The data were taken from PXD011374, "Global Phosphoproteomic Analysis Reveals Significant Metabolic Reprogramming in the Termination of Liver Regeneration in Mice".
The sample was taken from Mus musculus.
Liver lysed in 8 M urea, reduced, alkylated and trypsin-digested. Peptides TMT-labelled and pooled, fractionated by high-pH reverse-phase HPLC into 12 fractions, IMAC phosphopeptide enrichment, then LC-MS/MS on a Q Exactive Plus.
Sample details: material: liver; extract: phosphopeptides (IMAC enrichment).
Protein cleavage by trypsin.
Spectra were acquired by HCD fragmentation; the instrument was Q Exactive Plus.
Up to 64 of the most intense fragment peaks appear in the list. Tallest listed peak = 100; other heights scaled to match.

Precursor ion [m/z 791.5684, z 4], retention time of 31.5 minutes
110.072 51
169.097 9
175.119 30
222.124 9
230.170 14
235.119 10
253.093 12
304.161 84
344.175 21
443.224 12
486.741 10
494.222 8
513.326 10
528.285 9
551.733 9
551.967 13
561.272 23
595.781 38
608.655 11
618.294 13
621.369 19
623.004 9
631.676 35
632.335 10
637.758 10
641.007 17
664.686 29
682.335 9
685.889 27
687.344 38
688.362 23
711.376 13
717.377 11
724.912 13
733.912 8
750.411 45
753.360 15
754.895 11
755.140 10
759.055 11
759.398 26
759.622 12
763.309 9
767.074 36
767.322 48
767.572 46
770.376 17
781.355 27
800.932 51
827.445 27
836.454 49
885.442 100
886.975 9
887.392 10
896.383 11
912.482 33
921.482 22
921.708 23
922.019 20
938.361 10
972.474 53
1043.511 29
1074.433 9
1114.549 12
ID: [TMT6plex]-SEDGYHS[Phospho]DGDYGEHDYRHDISDER
Confidence in the match: 0.85
Mods: a TMT 6/10/11-plex tag on the N-terminus and phosphorylation on S7
Chemical formula: C125[13C]4H181N37[15N]O54P
Backbone bonds with an ion: 7 of 23
Species: Mus musculus
Order not fixed by the main ion series: S1-D3, H6-D10, Y11-D15, Y16-D22
Marked peaks: y2 at 304.161 | imm(H) at 110.072 | precursor-H3PO4(4+) M+1 at 767.322 | precursor-H3PO4(4+) M+2 at 767.572 | y9(2+) at 595.781 | precursor-H3PO4(4+) at 767.074 | y1 at 175.119 | b5 at 781.355 | b3 at 561.272 | a5 at 753.360 | intact tag at 230.170 | b4 at 618.294 | y14(2+) at 896.383 | b10-H3PO4(2+) at 637.758 | b15-H3PO4(2+) at 938.361 | b8-H3PO4(2+) at 551.733 | y18-H3PO4(2+) at 1074.433 | b7-H3PO4(2+) at 494.222